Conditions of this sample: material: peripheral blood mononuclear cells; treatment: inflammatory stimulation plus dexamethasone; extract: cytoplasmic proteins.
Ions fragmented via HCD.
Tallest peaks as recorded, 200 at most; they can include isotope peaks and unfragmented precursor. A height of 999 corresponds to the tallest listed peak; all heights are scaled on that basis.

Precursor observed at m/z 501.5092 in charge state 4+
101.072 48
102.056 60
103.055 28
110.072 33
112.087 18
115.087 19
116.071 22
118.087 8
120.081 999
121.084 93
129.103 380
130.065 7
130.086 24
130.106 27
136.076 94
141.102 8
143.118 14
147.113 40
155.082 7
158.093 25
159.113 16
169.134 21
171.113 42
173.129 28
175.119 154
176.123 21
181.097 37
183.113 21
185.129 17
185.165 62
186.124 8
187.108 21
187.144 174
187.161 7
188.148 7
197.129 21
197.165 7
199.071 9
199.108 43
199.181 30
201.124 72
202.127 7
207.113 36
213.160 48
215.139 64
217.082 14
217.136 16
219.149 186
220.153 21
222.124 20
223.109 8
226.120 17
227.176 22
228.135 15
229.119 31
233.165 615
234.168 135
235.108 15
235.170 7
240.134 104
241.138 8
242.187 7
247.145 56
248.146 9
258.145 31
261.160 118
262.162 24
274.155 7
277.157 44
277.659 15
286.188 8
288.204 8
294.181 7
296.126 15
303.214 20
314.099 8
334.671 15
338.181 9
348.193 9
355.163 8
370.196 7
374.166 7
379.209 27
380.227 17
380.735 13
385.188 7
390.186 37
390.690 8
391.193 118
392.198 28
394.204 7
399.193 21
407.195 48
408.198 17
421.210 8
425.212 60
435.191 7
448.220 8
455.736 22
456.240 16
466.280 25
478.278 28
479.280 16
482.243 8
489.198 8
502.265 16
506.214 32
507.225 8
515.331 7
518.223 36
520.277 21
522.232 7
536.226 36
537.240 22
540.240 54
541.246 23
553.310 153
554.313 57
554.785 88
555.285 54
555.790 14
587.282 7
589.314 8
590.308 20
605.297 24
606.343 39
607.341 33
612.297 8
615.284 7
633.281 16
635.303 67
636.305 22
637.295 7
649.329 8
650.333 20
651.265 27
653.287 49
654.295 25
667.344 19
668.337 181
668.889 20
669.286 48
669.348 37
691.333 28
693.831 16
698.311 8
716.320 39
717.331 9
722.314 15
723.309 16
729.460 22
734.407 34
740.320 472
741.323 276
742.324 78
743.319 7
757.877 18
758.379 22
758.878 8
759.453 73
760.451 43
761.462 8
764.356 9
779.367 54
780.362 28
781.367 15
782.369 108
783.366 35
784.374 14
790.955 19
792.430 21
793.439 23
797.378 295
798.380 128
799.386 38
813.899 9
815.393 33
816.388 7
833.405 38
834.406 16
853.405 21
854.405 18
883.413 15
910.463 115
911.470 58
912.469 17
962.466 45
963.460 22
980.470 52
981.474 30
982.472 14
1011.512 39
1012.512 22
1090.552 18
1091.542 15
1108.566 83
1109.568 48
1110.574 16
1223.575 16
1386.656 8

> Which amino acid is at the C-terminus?
Lysine (K)

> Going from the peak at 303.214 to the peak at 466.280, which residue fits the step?
That is a gap of 163.066, so it matches tyrosine (Y) (residue mass 163.063).

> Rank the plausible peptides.
IFVEKYDPTIEDSYRK
Estimated confidence: 0.99
Alternatives: none close

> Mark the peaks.
imm. E: 102.056
imm. R-NH3: 112.087
imm. F: 120.081
imm. F 13C: 121.084
y1-H2O: 129.103
y1-NH3: 130.086
y1-H2O 13C: 130.106
imm. Y: 136.076
y1: 147.113
internal PT-CO: 171.113
internal PT-H2O: 181.097
internal TI-CO: 187.144
internal TI-CO 13C: 188.148
internal TI-H2O: 197.129
internal PT: 199.108
internal VE-CO: 201.124
internal VE-CO 13C: 202.127
internal TI: 215.139
internal FV-CO: 219.149
internal FV-CO 13C: 220.153
internal VE: 229.119
a2: 233.165
a2 13C: 234.168
a2 13C2: 235.170
internal EK-H2O: 240.134
internal EK-H2O 13C: 241.138
internal FV: 247.145
internal FV 13C: 248.146
internal EK: 258.145
b2: 261.160
b2 13C: 262.162
y4 2+: 277.157
y4 2+ 13C: 277.659
y2-NH3: 286.188
y2: 303.214
y5 2+: 334.671
y9 3+: 370.196
y6-H2O 2+: 390.186
y6-H2O 2+ 13C: 390.690
y6 2+: 399.193
internal KYD: 407.195
internal KYD 13C: 408.198
internal EKY: 421.210
y7 2+: 455.736
y7 2+ 13C: 456.240
y3: 466.280
internal VEKY: 520.277
internal DSYR: 522.232
y4: 553.310
y4 13C: 554.313
y9 2+: 554.785
y9 2+ 13C: 555.285
y9 2+ 13C2: 555.790
y10 2+: 612.297
y5: 668.337
y11 2+: 693.831
y12 2+: 757.877
y12 2+ 13C: 758.379
y12 2+ 13C2: 758.878
y6-H2O: 779.367
y6: 797.378
y6 13C: 798.380
y6 13C2: 799.386
y7: 910.463
y7 13C: 911.470
y7 13C2: 912.469
y8: 1011.512
y8 13C: 1012.512
y9-H2O: 1090.552
y9-NH3: 1091.542
y9: 1108.566
y9 13C: 1109.568
y9 13C2: 1110.574
y11: 1386.656

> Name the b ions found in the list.
b2.

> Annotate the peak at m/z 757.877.
m/z 757.877: y12 2+, the last 12 residues (KYDPTIEDSYRK), charge 2+.

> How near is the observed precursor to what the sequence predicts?
Since the calculated m/z is 501.5085, the error works out to +1.5 ppm.

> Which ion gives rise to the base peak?
m/z 120.081 represents imm. F, namely the immonium ion of phenylalanine.